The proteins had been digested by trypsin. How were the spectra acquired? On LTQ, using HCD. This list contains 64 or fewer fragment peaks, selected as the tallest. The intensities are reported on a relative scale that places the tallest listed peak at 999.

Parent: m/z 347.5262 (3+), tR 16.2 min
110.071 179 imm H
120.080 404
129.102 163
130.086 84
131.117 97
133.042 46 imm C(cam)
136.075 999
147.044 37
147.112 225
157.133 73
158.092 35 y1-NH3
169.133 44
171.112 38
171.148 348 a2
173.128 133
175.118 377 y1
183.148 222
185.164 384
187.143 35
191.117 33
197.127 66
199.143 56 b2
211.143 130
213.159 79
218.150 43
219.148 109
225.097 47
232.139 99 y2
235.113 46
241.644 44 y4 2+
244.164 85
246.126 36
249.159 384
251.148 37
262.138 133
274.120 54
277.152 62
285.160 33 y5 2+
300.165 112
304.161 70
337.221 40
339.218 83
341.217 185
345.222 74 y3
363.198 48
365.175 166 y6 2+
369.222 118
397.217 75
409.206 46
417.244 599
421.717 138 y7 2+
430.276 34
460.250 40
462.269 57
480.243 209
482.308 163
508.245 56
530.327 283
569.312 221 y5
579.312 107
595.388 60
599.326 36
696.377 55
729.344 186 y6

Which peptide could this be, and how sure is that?
- VVLC[Carbamidomethyl]SHLGR [very strong, 99%]

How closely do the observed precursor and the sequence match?
Calculated m/z: 347.5272; error: -2.8 ppm.